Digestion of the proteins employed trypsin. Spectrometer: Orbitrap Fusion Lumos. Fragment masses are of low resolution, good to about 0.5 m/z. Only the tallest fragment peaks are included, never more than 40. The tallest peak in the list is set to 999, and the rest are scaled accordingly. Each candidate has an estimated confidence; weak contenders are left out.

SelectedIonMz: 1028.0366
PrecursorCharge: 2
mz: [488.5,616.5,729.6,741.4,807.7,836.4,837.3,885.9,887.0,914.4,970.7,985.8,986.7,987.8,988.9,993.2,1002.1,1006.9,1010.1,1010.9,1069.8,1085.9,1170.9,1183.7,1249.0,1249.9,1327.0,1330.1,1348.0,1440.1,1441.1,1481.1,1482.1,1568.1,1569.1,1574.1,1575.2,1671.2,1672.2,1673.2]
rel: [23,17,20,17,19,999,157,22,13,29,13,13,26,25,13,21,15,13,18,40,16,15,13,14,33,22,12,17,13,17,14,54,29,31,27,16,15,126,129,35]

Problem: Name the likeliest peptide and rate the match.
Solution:
#1 VEGVPPEVYVGSILGAPDEK, 99%

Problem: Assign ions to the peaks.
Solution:
| m/z | ion |
|---|---|
| 488.5 | y4 |
| 616.5 | y6 |
| 729.6 | y7 |
| 807.7 | b8 |
| 836.4 | y16²⁺ |
| 885.9 | y17²⁺ |
| 914.4 | y18²⁺ |
| 970.7 | b9 |
| 986.7 | y10 |
| 1249.0 | y12 |
| 1249.9 | y12+i |
| 1568.1 | b16 |
| 1569.1 | b16+i |
| 1671.2 | y16 |
| 1672.2 | y16+i |

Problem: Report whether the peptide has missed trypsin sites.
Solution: None were missed.

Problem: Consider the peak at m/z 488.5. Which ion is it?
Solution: Peak at m/z 488.5, assigned y4: the last 4 residues (PDEK), charge 1+.

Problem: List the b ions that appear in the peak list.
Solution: b8, b9 and b16.